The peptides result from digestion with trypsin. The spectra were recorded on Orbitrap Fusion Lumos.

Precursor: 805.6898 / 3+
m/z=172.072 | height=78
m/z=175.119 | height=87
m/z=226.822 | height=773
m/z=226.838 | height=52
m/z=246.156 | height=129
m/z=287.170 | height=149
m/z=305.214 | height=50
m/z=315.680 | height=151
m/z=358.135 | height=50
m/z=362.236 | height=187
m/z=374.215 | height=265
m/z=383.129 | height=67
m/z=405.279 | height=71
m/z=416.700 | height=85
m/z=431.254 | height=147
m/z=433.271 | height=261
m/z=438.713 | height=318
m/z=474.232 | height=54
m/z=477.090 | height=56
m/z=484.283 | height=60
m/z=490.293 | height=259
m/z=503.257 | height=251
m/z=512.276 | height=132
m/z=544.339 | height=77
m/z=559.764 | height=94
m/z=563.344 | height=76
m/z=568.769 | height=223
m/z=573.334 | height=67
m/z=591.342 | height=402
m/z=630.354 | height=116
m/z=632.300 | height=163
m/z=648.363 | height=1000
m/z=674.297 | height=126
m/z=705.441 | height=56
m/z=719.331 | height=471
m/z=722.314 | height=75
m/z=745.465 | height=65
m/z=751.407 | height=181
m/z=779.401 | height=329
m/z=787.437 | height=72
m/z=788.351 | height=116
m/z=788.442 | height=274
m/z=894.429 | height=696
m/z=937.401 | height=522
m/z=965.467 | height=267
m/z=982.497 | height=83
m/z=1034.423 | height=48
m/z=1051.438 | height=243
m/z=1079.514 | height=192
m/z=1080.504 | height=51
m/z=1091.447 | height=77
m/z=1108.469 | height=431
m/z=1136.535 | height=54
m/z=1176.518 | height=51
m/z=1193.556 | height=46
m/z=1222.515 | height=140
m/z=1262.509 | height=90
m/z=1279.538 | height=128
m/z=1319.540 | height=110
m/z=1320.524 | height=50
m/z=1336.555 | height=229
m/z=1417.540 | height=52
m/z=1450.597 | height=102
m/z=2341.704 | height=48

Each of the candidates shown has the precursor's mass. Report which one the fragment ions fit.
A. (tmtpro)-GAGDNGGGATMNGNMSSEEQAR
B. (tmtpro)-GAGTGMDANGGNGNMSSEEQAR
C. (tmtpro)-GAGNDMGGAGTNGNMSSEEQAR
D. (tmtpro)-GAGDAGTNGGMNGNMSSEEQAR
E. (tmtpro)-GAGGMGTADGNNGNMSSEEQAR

(B)

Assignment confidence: 99%
Peak identities: 172.072 -> internal-NG | 175.119 -> y(1) | 246.156 -> y(2) | 305.214 -> whole tag | 358.135 -> internal-DANG | 362.236 -> b(1) | 374.215 -> y(3) | 405.279 -> a(2) | 433.271 -> b(2) | 490.293 -> b(3) | 503.257 -> y(4) | 563.344 -> a(4) | 573.334 -> b(4)-H2O | 591.342 -> b(4) | 630.354 -> b(5)-H2O | 632.300 -> y(5) | 648.363 -> b(5) | 719.331 -> y(6) | 751.407 -> a(6) | 779.401 -> b(6) | 788.351 -> y(7)-H2O | 894.429 -> b(7) | 937.401 -> y(8) | 965.467 -> b(8) | 1034.423 -> y(9)-NH3 | 1051.438 -> y(9) | 1079.514 -> b(9) | 1091.447 -> y(10)-NH3 | 1108.469 -> y(10) | 1136.535 -> b(10) | 1176.518 -> b(11)-NH3 | 1193.556 -> b(11) | 1222.515 -> y(11) | 1262.509 -> y(12)-NH3 | 1279.538 -> y(12) | 1336.555 -> y(13) | 1450.597 -> y(14)